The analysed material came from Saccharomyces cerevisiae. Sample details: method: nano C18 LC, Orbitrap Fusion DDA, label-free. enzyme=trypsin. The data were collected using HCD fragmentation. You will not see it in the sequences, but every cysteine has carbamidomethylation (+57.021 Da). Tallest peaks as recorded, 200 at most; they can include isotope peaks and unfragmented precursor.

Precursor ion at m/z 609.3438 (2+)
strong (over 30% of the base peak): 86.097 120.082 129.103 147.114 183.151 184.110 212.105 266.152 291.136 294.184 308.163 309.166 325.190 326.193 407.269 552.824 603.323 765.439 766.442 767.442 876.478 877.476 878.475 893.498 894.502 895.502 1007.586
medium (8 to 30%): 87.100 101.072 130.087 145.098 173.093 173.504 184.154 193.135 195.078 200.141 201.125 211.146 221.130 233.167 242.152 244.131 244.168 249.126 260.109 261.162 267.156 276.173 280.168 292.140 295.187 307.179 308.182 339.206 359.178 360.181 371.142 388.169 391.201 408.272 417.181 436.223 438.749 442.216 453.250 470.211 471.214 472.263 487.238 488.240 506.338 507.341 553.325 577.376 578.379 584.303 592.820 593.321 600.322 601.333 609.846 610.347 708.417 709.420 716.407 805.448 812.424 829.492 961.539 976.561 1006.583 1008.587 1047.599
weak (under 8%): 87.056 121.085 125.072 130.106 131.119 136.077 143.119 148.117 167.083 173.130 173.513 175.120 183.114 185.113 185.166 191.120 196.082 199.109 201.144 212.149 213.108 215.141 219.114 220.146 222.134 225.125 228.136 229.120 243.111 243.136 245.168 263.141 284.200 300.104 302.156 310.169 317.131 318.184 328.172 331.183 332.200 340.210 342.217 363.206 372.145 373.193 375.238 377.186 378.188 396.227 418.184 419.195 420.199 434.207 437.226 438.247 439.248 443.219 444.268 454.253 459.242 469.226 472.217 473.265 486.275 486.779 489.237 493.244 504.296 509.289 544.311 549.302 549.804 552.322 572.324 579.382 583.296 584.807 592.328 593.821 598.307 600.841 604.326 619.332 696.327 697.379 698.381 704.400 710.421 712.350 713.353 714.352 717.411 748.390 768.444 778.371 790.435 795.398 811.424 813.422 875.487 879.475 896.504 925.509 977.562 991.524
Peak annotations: immonium L/I at 86.097; b3 at 325.190; y2 at 294.184; b3-NH3 at 308.163; y1 at 147.114; y7 at 765.439; immonium F at 120.082; y3 at 407.269; b2 at 212.105; y8-NH3 at 876.478; y8 at 893.498; y1-H2O at 129.103; b3+i at 326.193; a2 at 184.110; b3-NH3+i at 309.166; y2+i at 295.187; b3-H2O at 307.179; b2-NH3 at 195.078; y3+i at 408.272; int GMAV at 359.178; y5 at 577.376; y1-NH3 at 130.087; int PIQ at 339.206; b4 at 453.250; y4 at 506.338; b4-NH3 at 436.223; int QGMA at 388.169; int GMA at 260.109; y2-H2O at 276.173; immonium Q at 101.072; y9 at 1006.583; immonium L/I+i at 87.100; int GMAV+i at 360.181; b3-H2O+i at 308.182; y6 at 708.417; int PIQ+i at 340.210; y10²⁺ at 552.322; b2+i at 213.108; b7 at 712.350; b8 at 811.424; y1+i at 148.117; b4+i at 454.253; immonium F+i at 121.085; b5-NH3 at 493.244; a2+i at 185.113; b2-NH3+i at 196.082; int QGM at 317.131; b3-NH3+2i at 310.169; int AVI at 284.200; a1 at 87.056; int MAV at 302.156; b4-NH3+i at 437.226; int PIQG at 396.227; int PIQGMA at 598.307; y1-H2O+i at 130.106
Best hit: NPIQGMAVIFK
Chance of being right: 99%
Modified residues: none; Formula: C56H92N14O14S; Backbone bonds with an ion: 10 of 10; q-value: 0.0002; Protein match: Mitochondrial oxaloacetate transport protein (OAC1, P32332); Location: 66-76; Organism: Saccharomyces cerevisiae; Observed mass: 1216.673 Da; Order taken from the database: none